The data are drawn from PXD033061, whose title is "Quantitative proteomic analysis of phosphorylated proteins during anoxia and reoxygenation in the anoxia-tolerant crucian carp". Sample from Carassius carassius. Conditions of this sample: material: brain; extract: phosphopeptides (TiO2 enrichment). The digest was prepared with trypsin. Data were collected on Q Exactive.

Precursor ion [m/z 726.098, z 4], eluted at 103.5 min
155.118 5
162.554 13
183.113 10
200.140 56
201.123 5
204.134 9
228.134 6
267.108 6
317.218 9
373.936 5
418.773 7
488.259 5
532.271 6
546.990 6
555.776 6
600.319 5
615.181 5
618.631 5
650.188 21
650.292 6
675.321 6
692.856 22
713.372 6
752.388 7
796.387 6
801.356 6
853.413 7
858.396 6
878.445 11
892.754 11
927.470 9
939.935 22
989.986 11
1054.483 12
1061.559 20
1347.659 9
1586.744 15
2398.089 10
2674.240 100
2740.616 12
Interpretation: NLTESLHEVYESDWHGKDDVMVIGK
Conf.: good
Mods: none
Formula: C127H193N33O43S
Intensity explained: 57%
Bonds covered: 8 of 24
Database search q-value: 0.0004
From protein: Amphiphysin-like (LOC113078256, A0A6P6NAX4)
Position in protein: 76-100
Order not shown by the fragments: N1-L2, T3-V9, S12-D13, W14-H15, G16-V22, G24-K25
What each peak is: 204.134 y2, 317.218 y3, 1061.559 y10, 692.856 y12²⁺, 1586.744 y14, 858.396 y15²⁺, 939.935 y16²⁺, 2674.240 y23, 228.134 b2, 200.140 a2, 183.113 int(SL-H2O), 201.123 int(SL), 267.108 int(HE)